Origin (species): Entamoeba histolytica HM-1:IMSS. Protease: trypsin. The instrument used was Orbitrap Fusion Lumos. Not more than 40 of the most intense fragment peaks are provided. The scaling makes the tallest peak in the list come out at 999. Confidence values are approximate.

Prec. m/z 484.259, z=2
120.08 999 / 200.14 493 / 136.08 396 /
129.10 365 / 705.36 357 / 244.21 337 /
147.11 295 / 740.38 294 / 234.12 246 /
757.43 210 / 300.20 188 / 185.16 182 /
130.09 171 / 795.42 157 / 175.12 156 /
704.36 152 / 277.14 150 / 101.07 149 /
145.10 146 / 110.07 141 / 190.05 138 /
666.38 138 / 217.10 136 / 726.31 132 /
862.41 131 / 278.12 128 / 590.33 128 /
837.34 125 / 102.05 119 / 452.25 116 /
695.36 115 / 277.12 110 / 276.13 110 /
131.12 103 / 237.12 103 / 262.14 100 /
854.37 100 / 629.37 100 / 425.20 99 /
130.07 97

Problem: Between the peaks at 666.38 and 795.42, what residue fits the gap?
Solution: The separation is 129.04, consistent with glutamate (E) at residue mass 129.04.

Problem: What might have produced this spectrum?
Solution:
1. ATETITGFK | 99%

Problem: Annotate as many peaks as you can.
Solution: 102.05 [E immonium], 120.08 [F immonium], 129.10 [y1-H2O], 130.09 [y1-NH3], 145.10 [a2], 147.11 [y1], 452.25 [y4], 666.38 [y6], 795.42 [y7]

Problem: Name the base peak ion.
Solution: The annotation at m/z 120.08 is F immonium, which stands for the immonium ion of phenylalanine.

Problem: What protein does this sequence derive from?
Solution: Aldehyde-alcohol dehydrogenase 2 (ADH2, Q24803), residues 812 to 820; it is shared, with other genes numbering 1.

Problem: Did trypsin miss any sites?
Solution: Zero.

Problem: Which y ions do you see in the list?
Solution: y1, y4, y6 and y7.